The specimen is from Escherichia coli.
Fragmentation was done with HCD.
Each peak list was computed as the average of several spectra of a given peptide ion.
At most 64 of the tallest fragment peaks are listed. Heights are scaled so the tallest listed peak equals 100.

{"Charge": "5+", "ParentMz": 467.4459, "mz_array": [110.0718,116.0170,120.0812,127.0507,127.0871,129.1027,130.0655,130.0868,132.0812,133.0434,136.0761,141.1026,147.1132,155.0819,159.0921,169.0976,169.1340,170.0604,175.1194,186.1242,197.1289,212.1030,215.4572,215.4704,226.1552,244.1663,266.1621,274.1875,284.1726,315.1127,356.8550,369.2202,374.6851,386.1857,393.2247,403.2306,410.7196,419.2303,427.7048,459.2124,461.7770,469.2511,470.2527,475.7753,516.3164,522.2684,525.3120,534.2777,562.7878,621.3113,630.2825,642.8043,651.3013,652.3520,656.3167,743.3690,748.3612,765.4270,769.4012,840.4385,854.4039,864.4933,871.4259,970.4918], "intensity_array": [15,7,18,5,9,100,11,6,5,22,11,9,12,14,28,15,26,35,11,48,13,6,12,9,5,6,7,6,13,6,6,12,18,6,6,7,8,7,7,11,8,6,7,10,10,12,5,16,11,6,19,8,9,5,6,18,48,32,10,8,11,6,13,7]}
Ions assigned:
* 147.1132 = y1 +K
* 284.1726 = y2 +H
* 470.2527 = y3 +W
* 630.2825 = y4 +C[+57.0215]
* 743.3690 = y5 +I
* 871.4259 = y6 +Q
* 970.4918 = y7 +V
* 534.2777 = y8^2+ +P
* 562.7878 = y9^2+ +G
* 642.8043 = y10^2+ +C[+57.0215]
* 186.1242 = b2 +GK
* 419.2303 = b8^2+
* 475.7753 = b9^2+ +L
* 525.3120 = b10^2+ +V
* 129.1027 = y1-H2O
* 130.0868 = y1-NH3
* 266.1621 = y2-H2O
* 427.7048 = y6-NH3^2+
* 169.0976 = b2-NH3
* 410.7196 = b8-NH3^2+
* 315.1127 = internal-C[+57.0215]GP
* 652.3520 = internal-PTNKPN
* 110.0718 = imm(H)
* 133.0434 = imm(C(cam))
* 159.0921 = imm(W)
Putative peptide: GKPTNKPNLVC[+57.0215]GPVQIC[+57.0215]WHK [firm, 99%]
Modified residues: carbamidomethylation on C11 and carbamidomethylation on C17
Chemical formula: C103H165N31O27S2
Residues the ladder does not order: G1-K2, P3-N8